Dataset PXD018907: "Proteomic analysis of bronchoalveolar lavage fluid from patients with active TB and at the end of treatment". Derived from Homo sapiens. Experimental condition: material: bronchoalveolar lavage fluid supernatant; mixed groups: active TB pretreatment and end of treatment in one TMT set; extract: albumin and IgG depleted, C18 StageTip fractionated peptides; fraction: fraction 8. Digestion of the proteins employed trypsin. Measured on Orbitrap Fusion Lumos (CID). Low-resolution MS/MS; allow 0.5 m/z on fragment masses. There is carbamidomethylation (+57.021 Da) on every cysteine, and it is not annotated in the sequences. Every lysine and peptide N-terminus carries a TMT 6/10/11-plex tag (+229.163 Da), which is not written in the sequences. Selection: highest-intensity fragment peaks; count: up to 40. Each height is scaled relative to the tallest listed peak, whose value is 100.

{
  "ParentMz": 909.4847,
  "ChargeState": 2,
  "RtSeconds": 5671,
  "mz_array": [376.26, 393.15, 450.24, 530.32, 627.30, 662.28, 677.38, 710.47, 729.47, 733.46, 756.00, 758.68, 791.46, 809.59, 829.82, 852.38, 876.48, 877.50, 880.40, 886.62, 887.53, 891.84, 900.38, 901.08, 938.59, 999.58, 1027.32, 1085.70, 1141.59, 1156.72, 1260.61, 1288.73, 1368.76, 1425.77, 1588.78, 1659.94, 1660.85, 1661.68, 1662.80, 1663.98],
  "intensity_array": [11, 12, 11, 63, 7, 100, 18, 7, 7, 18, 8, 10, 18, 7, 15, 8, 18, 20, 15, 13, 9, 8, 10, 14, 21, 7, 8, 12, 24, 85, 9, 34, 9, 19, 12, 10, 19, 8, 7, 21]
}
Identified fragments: y1 at 376.26 | y3 at 530.32 | y4 at 677.38 | y5 at 791.46 | y6 at 938.59 | y7 at 1085.70 | y8 at 1156.72 | y10 at 1368.76 | y11 at 1425.77 | b1 at 393.15 | b2 at 450.24 | b4 at 662.28 | b5 at 733.46 | b6 at 880.40 | b8 at 1141.59 | b9 at 1288.73 | y9-H2O^2 at 627.30 | a7 at 999.58 | a9 at 1260.61 | precursor-H2O^2 at 900.38
Interpretation: YGPDAFFNFPGK (almost certain)
Molecular formula: C83[13C]8H126N16[15N]2O21
Monoisotopic mass: 1816.9554 Da
Matched intensity: 69%
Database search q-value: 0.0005
Source protein: Lipopolysaccharide-responsive and beige-like anchor protein (LRBA, P50851)
Position in protein: 201-212
Precursor neutral mass: 1816.955 Da
Order not fixed by the main ion series: P3-D4, P10-G11